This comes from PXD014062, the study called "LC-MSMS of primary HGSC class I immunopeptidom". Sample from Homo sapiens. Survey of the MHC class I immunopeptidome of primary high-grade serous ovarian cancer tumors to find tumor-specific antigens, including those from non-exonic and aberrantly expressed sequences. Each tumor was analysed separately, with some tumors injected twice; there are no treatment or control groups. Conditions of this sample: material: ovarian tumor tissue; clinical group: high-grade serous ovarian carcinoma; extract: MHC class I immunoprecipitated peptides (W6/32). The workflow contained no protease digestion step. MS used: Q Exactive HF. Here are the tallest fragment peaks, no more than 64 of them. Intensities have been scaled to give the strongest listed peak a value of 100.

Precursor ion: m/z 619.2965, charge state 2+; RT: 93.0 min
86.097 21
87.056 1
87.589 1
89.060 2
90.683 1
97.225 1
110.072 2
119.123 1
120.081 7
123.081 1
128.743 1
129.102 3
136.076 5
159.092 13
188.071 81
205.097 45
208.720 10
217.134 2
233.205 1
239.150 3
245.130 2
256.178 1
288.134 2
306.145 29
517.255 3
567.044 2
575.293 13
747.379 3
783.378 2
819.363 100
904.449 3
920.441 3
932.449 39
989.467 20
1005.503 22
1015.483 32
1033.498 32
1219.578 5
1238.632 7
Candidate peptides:
- VRFGDEDLTW | 99%
Monoisotopic mass: 1236.5775 Da
Error: +0.8 ppm
Intensity explained: 70%
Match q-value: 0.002
Source protein: Uncharacterized protein C1orf198 (C1orf198, Q9H425)
Measured neutral mass: 1236.578 Da
Peaks accounted for: 205.097 [y1], 306.145 [y2], 256.178 [b2], 575.293 [b5], 819.363 [b7], 932.449 [b8], 1033.498 [b9], 517.255 [b9^2], 288.134 [y2-18], 239.150 [b2-17], 1015.483 [b9-18], 904.449 [a8], 1005.503 [a9], 86.097 [immonium L/I], 120.081 [immonium F], 159.092 [immonium W]